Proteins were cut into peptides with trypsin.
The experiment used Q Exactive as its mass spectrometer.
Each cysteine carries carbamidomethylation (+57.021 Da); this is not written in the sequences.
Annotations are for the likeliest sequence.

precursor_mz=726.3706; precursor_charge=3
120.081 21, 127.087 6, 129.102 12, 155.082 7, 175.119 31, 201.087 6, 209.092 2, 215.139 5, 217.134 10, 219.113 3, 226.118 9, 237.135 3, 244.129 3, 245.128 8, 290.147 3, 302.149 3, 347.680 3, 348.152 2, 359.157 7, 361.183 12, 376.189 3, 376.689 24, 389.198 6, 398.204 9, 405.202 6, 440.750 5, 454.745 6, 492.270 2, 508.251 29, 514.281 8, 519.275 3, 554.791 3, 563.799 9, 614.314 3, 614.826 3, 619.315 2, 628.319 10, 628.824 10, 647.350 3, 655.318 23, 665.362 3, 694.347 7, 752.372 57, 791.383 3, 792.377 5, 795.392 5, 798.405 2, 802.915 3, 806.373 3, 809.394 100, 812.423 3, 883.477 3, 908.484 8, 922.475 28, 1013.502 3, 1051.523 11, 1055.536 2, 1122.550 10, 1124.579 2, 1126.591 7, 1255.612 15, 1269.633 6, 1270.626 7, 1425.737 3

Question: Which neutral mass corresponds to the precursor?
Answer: The value is 2176.090 Da, the product of (m/z − 1.00728) and 3.

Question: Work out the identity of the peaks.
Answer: 175.119 = y1; 290.147 = y2; 361.183 = y3; 508.251 = y4; 655.318 = y5; 752.372 = y6; 376.689 = y6++; 809.394 = y7; 405.202 = y7++; 922.475 = y8; 1051.523 = y9; 1122.550 = y10; 1269.633 = y11; 244.129 = b2; 359.157 = b3; 694.347 = b6; 347.680 = b6++; 795.392 = b7; 398.204 = b7++; 908.484 = b8; 454.745 = b8++; 1126.591 = b10; 563.799 = b10++; 628.319 = b11++; 1425.737 = b13; 791.383 = y7-H2O; 792.377 = y7-NH3; 226.118 = b2-H2O; 389.198 = b7-H2O++; 519.275 = b9-H2O++; 554.791 = b10-H2O++; 619.315 = b11-H2O++; 127.087 = int. GP-CO; 155.082 = int. GP; 201.087 = int. AE; 215.139 = int. TL; 217.134 = int. PF-CO; 219.113 = int. FA; 237.135 = int. VH; 245.128 = int. PF; 302.149 = int. GPF; 348.152 = int. FAE; 120.081 = imm F; 628.824 = b11++ 13C; 1270.626 = y11 13C

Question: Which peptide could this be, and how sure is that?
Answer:
1. DKDVVHTLFAEIGPFFADR	99%

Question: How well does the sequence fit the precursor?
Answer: -2.4 ppm, based on a calculated m/z of 726.3724.

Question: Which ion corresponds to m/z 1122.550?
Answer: That peak, m/z 1122.550, is y10: the last 10 residues (AEIGPFFADR), charge 1+.

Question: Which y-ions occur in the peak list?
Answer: y1, y2, y3, y4, y5, y6, y7, y8, y9, y10 and y11.

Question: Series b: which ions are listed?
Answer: b2, b3, b6, b7, b8, b10, b11 and b13.